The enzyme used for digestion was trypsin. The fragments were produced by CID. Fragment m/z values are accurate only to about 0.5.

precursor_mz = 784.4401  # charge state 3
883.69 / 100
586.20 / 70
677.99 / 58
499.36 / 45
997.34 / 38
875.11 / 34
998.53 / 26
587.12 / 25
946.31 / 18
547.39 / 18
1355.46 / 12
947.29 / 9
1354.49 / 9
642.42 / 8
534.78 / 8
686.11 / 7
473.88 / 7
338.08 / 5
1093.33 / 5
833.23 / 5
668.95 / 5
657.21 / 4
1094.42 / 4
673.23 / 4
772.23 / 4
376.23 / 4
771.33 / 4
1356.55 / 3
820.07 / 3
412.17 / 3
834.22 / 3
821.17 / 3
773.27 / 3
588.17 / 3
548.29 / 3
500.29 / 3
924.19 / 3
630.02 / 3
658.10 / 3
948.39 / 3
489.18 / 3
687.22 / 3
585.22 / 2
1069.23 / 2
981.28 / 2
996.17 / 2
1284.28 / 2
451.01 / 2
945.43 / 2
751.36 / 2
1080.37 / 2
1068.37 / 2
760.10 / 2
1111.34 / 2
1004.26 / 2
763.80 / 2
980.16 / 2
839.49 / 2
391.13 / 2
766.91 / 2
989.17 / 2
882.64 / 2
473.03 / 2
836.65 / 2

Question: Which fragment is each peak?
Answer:
y2	489.18
y7^2	499.36
y8^2	534.78
b7^2	547.39
y3	586.20
b8^2	642.42
y4	657.21
b9^2	677.99
b4	686.11
b4 isotope	687.22
y5	771.33
b13^2	883.69
b6	946.31
b6 isotope	947.29
y7	997.34
y7 isotope	998.53
y8	1068.37
b7	1093.33
b7 isotope	1094.42
b9	1354.49

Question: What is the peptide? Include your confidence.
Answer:
#1 [TMT6plex]-EDLVFIFW[Trp->Kynurenin]APENAPLK[TMT6plex] (90%)